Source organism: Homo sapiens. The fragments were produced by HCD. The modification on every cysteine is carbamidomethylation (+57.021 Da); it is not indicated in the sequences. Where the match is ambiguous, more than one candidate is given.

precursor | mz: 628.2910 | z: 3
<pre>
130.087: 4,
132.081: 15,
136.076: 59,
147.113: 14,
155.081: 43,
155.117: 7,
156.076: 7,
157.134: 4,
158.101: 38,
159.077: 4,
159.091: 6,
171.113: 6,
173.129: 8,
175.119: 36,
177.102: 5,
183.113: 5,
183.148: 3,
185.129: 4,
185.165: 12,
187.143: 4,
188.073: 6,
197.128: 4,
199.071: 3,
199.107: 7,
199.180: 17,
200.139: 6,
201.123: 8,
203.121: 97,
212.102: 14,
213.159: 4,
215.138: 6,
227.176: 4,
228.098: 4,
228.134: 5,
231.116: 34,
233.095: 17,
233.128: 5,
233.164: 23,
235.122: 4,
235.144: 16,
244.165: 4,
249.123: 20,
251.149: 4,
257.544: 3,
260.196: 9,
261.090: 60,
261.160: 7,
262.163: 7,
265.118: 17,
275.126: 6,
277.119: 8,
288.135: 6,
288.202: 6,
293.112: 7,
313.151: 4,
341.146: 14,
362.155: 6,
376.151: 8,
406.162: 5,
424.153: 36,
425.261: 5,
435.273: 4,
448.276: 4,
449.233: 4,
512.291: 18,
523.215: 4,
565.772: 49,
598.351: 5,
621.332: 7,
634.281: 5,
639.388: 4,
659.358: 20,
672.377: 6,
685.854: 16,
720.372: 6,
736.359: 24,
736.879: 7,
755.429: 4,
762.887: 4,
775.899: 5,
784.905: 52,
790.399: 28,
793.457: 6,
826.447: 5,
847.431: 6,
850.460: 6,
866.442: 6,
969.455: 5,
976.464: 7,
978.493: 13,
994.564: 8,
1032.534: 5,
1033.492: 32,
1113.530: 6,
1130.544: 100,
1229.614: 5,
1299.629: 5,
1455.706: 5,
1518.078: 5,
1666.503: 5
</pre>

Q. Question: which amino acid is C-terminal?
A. The residue is arginine (R).

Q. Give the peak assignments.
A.
| m/z | ion |
|---|---|
| 1130.544 | y10 |
| 203.121 | a2 |
| 136.076 | imm. Y |
| 565.772 | y10^2+ |
| 424.153 | int. MEY |
| 175.119 | y1 |
| 231.116 | b2 |
| 1033.492 | y9 |
| 790.399 | y6 |
| 659.358 | y5 |
| 512.291 | y4 |
| 212.102 | int. PGG |
| 341.146 | int. PGGE |
| 976.464 | y8 |
| 288.202 | y2 |
| 362.155 | b3 |
| 1229.614 | y11 |
| 425.261 | y3 |

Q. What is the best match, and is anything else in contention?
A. MVMEYVPGGEMFSHLR
Confidence: 0.99

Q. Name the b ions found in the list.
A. b2 and b3.